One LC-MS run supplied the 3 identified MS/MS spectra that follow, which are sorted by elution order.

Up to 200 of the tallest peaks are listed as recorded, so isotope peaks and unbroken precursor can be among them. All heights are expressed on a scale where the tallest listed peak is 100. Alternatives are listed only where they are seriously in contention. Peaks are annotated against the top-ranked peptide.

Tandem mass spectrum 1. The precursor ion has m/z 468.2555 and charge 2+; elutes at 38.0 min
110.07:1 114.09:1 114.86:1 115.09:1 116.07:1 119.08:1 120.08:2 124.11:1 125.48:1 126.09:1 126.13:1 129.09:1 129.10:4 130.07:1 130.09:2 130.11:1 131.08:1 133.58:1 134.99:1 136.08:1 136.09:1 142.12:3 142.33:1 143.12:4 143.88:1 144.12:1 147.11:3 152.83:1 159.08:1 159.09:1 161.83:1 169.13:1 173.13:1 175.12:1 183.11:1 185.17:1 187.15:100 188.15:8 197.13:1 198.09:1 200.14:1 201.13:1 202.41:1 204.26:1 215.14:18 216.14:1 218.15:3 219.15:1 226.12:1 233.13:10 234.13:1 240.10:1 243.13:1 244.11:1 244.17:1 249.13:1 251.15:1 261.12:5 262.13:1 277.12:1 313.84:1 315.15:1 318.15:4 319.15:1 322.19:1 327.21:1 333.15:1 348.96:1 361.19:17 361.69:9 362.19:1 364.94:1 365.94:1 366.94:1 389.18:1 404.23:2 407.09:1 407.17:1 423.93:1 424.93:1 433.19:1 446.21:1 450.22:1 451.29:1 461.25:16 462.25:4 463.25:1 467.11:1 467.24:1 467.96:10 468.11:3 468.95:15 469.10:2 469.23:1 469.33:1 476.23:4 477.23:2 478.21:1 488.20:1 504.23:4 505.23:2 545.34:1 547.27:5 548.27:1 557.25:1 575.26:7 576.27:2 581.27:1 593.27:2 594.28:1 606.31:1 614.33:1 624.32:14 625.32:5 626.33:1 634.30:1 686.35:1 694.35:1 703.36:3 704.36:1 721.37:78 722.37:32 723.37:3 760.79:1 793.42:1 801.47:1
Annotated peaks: y1 (147.11) | y2 (218.15) | y3 (404.23) | y4 (461.25) | y5 (624.32) | y6 (721.37) | y6++ (361.19) | b2 (215.14) | y1-H2O (129.10) | y1-NH3 (130.09) | y2-H2O (200.14) | y2-NH3 (201.13) | b2-H2O (197.13) | a2 (187.15) | int PY-CO (233.13) | int GW (244.11) | int PY (261.12) | int GWA (315.15) | int PYG (318.15) | int YGW (407.17) | int YGWA (478.21) | int PYGW (504.23) | int PYGWA (575.26) | immonium Y (136.08) | immonium W (159.09) | y1-H2O M+1 (130.11) | a2 M+1 (188.15) | b2 M+1 (216.14) | y2 M+1 (219.15) | int PY-CO M+1 (234.13) | int PY M+1 (262.13) | int PYG M+1 (319.15) | y6++ M+1 (361.69) | y6++ M+2 (362.19) | y4 M+1 (462.25) | y4 M+2 (463.25) | int PYGW M+1 (505.23) | int PYGWA M+1 (576.27) | y5 M+1 (625.32) | y6 M+1 (722.37) | y6 M+2 (723.37)
Candidate: TIPYGWAK (firm, 99%)
Precursor neutral mass: 934.496 Da

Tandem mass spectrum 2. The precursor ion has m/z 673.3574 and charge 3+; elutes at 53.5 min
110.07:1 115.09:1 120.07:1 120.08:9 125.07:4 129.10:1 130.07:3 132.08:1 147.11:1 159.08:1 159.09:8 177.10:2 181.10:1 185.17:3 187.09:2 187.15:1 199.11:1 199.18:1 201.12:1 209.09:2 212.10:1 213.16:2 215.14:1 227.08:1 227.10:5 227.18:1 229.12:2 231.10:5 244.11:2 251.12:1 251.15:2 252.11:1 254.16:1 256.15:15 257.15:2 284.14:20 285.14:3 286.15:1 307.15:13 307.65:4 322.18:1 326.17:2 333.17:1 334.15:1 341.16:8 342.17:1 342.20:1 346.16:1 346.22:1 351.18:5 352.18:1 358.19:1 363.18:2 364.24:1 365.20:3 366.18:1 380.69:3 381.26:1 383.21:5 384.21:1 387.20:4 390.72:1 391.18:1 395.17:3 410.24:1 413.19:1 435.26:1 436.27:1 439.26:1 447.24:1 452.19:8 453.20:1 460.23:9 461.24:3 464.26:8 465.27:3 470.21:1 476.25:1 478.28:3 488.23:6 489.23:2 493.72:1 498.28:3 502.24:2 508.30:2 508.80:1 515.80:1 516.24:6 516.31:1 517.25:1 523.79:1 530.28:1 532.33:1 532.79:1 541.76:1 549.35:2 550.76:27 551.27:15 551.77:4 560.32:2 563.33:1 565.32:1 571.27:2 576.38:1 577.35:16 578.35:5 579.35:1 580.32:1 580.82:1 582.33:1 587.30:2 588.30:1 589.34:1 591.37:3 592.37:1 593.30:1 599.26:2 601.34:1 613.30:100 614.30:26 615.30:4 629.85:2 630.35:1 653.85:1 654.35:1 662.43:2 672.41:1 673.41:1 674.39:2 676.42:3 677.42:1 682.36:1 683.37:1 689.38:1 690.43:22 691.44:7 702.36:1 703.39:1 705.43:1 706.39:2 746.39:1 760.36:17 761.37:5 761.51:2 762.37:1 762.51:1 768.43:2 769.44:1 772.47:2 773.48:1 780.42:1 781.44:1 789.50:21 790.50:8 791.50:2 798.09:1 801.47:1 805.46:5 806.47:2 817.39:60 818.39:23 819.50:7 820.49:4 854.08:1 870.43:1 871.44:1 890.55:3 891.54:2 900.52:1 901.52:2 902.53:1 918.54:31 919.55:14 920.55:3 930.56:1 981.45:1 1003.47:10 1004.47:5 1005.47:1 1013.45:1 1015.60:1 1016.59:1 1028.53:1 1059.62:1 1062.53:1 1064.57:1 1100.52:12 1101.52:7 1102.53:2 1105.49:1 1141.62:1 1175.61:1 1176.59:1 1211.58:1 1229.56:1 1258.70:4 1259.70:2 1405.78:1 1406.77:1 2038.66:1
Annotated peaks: y2 (231.10) | y3 (387.20) | y4 (516.24) | y5 (613.30) | y5++ (307.15) | y6 (760.36) | y6++ (380.69) | y7 (817.39) | y8 (1003.47) | y8++ (502.24) | y9 (1100.52) | y9++ (550.76) | y10 (1229.56) | b3 (351.18) | b4 (464.26) | b5 (577.35) | b6 (690.43) | b7 (789.50) | b8 (918.54) | b9 (1015.60) | b9++ (508.30) | b10++ (601.34) | b11 (1258.70) | b11++ (629.85) | b12++ (703.39) | y8-NH3++ (493.72) | b3-H2O (333.17) | b3-NH3 (334.15) | b4-NH3 (447.24) | b5-NH3 (560.32) | b7-NH3 (772.47) | b8-NH3 (901.52) | a4 (436.27) | a5 (549.35) | a6 (662.43) | a7 (761.51) | a8 (890.55) | int LV-CO (185.17) | int EP-CO (199.11) | int LI-CO (199.18) | int VE-CO (201.12) | int EP-H2O (209.09) | int LV (213.16) | int EP (227.10) | int LI (227.18) | int VE (229.12) | int WG (244.11) | int HL (251.15) | int NH (252.11) | int RP (254.16) | int PW-CO (256.15) | int PW (284.14) | int VEP (326.17) | int PWG (341.16) | int LVE (342.20) | int HLI (364.24) | int NHL (365.20) | int PER (383.21) | int WGF (391.18) | int EPW-H2O (395.17) | int EPW (413.19) | int LVEP (439.26) | int EPWG (470.21) | int NHLI (478.28) | int PWGF (488.23) | immonium H (110.07) | immonium F (120.08) | immonium W (159.09) | int PW-CO M+1 (257.15) | int PW M+1 (285.14) | int PW M+2 (286.15) | y5++ M+1 (307.65) | int PWG M+1 (342.17) | b3 M+1 (352.18) | int PER M+1 (384.21) | b4 M+1 (465.27) | int PWGF M+1 (489.23) | b9++ M+1 (508.80) | y4 M+1 (517.25) | y9++ M+1 (551.27) | y9++ M+2 (551.77) | b5 M+1 (578.35) | b5 M+2 (579.35) | y5 M+1 (614.30) | y5 M+2 (615.30) | b11++ M+1 (630.35) | b6 M+1 (691.44) | y6 M+1 (761.37) | y6 M+2 (762.37) | a7 M+1 (762.51) | b7-NH3 M+1 (773.48) | b7 M+1 (790.50) | y7 M+1 (818.39) | b8-NH3 M+1 (902.53) | b8 M+1 (919.55) | b8 M+2 (920.55) | y8 M+1 (1004.47) | y8 M+2 (1005.47) | y9 M+1 (1101.52) | y9 M+2 (1102.53) | b11 M+1 (1259.70)
Candidate: VNHLILVEPWGFPERPD (firm, 99%)
Precursor neutral mass: 2017.050 Da

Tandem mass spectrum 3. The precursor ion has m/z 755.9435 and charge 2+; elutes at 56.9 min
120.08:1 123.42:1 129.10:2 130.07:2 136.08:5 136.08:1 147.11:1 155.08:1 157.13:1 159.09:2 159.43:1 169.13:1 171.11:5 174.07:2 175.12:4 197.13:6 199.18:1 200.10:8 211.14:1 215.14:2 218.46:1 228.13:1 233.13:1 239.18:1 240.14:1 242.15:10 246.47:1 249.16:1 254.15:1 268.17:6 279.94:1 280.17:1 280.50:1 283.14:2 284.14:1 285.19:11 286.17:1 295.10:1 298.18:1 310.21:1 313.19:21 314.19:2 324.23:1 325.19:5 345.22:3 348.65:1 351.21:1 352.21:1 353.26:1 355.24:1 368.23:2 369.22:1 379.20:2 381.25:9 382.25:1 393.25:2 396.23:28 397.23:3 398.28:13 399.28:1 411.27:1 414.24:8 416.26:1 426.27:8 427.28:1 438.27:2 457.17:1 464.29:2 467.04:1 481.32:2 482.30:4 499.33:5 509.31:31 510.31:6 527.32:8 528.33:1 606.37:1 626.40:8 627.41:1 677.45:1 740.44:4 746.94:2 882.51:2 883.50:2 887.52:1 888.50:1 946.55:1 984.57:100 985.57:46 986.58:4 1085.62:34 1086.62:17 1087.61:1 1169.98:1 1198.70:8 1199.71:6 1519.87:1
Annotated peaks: y1 (175.12) | y3 (345.22) | y4 (416.26) | y6 (626.40) | y7 (740.44) | y8 (887.52) | y9 (984.57) | y10 (1085.62) | y11 (1198.70) | b2 (171.11) | b3 (242.15) | b4 (313.19) | b5 (426.27) | b6 (527.32) | b6-H2O (509.31) | b7-H2O (606.37) | a4 (285.19) | a5 (398.28) | a6 (499.33) | precursor-H2O++ (746.94) | int LT-H2O (197.13) | int GAA (200.10) | int PL (211.14) | int LT (215.14) | int NPL (325.19) | int NPLA (396.23) | immonium F (120.08) | b4 M+1 (314.19) | int NPLA M+1 (397.23) | a5 M+1 (399.28) | b5 M+1 (427.28) | b6-H2O M+1 (510.31) | b6 M+1 (528.33) | y9 M+1 (985.57) | y9 M+2 (986.58) | y10 M+1 (1086.62) | y11 M+1 (1199.71)
Candidate: LGAALTPFNPLAGLR (firm, 99%)
Precursor neutral mass: 1509.872 Da

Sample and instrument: Organism: Homo sapiens. Fragmentation: HCD.